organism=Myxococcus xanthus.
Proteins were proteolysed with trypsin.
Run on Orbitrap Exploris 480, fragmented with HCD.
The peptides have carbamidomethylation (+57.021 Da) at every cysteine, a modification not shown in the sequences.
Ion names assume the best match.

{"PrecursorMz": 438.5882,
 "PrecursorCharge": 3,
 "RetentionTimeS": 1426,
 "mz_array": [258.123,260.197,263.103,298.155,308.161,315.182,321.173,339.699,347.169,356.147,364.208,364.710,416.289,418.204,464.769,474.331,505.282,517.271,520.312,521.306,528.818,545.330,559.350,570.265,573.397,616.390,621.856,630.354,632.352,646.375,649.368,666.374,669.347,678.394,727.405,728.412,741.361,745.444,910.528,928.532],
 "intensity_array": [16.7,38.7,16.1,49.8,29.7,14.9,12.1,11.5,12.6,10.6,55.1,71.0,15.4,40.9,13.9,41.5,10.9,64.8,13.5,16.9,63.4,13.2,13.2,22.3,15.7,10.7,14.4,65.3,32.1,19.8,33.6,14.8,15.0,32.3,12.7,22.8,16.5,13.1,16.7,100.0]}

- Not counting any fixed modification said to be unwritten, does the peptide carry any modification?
  No, nothing to report.

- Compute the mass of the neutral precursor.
  1312.743 Da [(m/z − 1.00728) × 3].

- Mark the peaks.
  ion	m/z
b2	258.123
y2	260.197
int PEE	356.147
y8^2+	464.769
y4	474.331
y9-NH3^2+	520.312
y9^2+	528.818
y5	573.397
y10^2+	621.856
int PEEVTL	669.347
b6	741.361
y8-H2O	910.528
y8	928.532

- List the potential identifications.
  AWKPEEVTLLK
Est. probability: 99%

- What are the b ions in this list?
  b2 and b6.